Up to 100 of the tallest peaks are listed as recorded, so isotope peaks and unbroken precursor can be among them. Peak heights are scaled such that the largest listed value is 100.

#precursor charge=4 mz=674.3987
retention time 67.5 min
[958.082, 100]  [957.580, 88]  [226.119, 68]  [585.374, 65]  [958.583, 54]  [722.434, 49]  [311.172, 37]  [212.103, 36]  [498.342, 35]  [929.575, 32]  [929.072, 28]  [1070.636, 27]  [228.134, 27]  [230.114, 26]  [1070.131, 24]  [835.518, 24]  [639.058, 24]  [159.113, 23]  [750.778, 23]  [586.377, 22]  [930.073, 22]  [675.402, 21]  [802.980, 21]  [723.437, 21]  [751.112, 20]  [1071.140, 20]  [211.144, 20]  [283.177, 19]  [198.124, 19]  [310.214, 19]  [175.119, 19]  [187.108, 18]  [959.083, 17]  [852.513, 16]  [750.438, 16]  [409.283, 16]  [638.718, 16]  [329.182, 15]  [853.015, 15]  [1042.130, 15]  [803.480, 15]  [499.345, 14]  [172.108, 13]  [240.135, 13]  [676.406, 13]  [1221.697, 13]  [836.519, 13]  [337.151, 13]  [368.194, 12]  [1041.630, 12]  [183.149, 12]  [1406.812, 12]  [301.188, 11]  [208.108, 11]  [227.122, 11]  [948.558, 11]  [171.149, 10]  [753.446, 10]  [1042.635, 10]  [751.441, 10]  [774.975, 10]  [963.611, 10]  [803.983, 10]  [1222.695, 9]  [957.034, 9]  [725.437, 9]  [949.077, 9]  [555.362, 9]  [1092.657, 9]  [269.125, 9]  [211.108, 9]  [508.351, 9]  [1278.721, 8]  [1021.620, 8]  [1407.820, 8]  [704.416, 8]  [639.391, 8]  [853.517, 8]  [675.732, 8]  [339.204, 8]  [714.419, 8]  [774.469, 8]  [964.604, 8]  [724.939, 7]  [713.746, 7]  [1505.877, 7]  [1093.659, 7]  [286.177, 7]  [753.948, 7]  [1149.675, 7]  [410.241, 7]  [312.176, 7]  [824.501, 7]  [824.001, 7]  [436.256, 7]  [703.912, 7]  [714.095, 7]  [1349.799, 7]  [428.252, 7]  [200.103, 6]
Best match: AASVVQPQPLVVVK(+57.02)EEKIHSPIIR, probability 80%
Neutral mass: 2693.566 Da
Matched peaks:
175.119,y1
498.342,y4
585.374,y5
722.434,y6
835.518,y7
963.611,y8
1092.657,y9
1221.697,y10
1406.812,y11
703.912,y11(2+)
1505.877,y12
753.446,y12(2+)
802.980,y13(2+)
852.513,y14(2+)
957.580,y16(2+)
638.718,y16(3+)
1021.620,y17(2+)
1070.131,y18(2+)
230.114,b3
329.182,b4
428.252,b5
704.416,y6-18
949.077,y16-17(2+)
212.103,b3-18
311.172,b4-18
410.241,b5-18
301.188,a4
159.113,internal SV-28
183.149,internal PL-28
187.108,internal SV
198.124,internal QP-28
211.144,internal PL
226.119,internal QP
228.134,internal VQ
286.177,internal SVV
310.214,internal PLV
339.204,internal QPL
409.283,internal PLVV
436.256,internal PQPL
508.351,internal PLVVV
227.122,internal QP+i
312.176,b4-18+i
499.345,y4+i
586.377,y5+i
639.058,y16(3+)+i
639.391,y16(3+)+2i
723.437,y6+i
753.948,y12(2+)+i
803.480,y13(2+)+i
803.983,y13(2+)+2i
836.519,y7+i
853.015,y14(2+)+i
853.517,y14(2+)+2i
958.082,y16(2+)+i
958.583,y16(2+)+2i
959.083,y16(2+)+3i
1070.636,y18(2+)+i
1071.140,y18(2+)+2i
1093.659,y9+i
1222.695,y10+i
1407.820,y11+i

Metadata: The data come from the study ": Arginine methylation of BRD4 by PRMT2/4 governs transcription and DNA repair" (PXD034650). This one is from Homo sapiens. The study asks how PRMT2/4-mediated arginine methylation regulates BRD4 in transcription and DNA repair. Myc-BRD4 expressed in HEK293T cells was immunoprecipitated, gel-separated and digested to map arginine methylation sites by LC-MS/MS. The sample: strain: HEK293T; material: Myc-BRD4 immunoprecipitate gel band; genotype: overexpression of Myc-BRD4. Peptides were generated by digestion with trypsin. MS2 spectra: HCD, acquired on Orbitrap Fusion Lumos.